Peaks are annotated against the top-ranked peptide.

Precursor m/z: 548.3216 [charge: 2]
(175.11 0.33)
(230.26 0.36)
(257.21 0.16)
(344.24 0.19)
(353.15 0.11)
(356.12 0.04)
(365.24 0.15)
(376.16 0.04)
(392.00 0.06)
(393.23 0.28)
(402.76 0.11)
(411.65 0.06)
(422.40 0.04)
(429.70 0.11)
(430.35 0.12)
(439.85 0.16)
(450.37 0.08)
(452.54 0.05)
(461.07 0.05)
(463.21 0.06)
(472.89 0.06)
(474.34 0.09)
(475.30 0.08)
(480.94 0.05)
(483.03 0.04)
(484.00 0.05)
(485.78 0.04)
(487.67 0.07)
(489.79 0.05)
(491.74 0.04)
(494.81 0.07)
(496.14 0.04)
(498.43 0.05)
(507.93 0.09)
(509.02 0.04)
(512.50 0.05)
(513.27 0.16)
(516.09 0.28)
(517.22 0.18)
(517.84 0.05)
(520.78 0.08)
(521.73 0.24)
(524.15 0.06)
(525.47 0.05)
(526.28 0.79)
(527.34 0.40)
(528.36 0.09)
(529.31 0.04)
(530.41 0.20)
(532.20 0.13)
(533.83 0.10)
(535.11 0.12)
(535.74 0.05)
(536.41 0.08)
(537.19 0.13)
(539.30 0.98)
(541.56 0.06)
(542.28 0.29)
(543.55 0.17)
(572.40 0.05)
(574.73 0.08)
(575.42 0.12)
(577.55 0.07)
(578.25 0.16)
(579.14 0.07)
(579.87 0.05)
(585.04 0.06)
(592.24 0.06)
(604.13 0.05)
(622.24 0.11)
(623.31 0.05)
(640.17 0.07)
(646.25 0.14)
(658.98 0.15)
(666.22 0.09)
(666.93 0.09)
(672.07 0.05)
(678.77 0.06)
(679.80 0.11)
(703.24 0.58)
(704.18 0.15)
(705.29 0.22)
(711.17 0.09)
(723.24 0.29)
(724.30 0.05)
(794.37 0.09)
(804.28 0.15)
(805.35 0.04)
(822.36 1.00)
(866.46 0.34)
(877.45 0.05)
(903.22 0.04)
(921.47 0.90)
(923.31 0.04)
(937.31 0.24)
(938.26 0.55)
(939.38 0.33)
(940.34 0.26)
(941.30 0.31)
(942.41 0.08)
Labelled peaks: {"175.11": "y1+ +R", "474.34": "y4+ +TVV", "575.42": "y5+ +T", "646.25": "y6+ +A", "703.24": "y7+ +G", "393.23": "b1+ +[+229.1629]-Y", "622.24": "b4+ +GAT", "723.24": "b5+ +T", "822.36": "b6+ +V", "921.47": "b7+ +V", "705.29": "b5-H2O+", "365.24": "a1+", "794.37": "a6+", "539.30": "p-H2O++", "623.31": "b4+ M+1", "704.18": "y7+ M+1", "724.30": "b5+ M+1"}
Best hit: [+229.1629]-YGATTVVR
Probability: 99%
PTMs: a TMT 6/10/11-plex tag on the N-terminus
Chemical formula: C46[13C]4H83N12[15N]O14
Calculated monoisotopic mass: 1094.6287 Da
Precursor error: -0.0 ppm
Share of listed intensity explained: 35%
Taxon: Mus musculus
Observed mass: 1094.629 Da
Stretches of unproven order: none

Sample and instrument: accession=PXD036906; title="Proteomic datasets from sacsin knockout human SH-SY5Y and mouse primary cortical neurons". The biological material was derived from Mus musculus. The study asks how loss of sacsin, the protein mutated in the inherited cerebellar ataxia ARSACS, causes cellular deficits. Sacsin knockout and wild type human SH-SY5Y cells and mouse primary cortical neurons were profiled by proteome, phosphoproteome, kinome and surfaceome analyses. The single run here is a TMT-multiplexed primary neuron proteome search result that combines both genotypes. Digested with trypsin. How were the ions fragmented? By CID. MS2 resolution: low (0.5 m/z tolerance).